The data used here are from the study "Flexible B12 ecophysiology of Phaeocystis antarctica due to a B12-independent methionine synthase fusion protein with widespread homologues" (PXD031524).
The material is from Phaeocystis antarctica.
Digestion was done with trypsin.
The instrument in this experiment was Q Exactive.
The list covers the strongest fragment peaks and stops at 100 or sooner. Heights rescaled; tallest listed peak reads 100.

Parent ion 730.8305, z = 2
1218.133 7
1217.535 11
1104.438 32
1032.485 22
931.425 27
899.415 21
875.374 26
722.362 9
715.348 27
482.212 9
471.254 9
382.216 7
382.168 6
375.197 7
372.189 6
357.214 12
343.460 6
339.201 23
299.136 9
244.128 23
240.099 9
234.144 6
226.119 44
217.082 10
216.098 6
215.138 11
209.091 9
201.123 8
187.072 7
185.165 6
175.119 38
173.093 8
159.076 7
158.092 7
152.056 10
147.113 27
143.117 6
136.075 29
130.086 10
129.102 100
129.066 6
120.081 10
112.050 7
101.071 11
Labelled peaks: 158.092 (y1-NH3) | 175.119 (y1) | 226.119 (b2-H2O) | 244.128 (b2) | 339.201 (b3-H2O) | 357.214 (b3) | 375.197 (y3) | 471.254 (b4) | 715.348 (y6) | 875.374 (y7) | 1104.438 (y9) | 1217.535 (y10)
Interpretation: DKLNDC[Carbamidomethyl]PGWAER
How sure: 99%
Calculated monoisotopic mass: 1459.6514 Da
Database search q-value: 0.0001
Neutral mass: 1459.646 Da
Order not shown by the fragments: D1-K2, P7-W9, A10-E11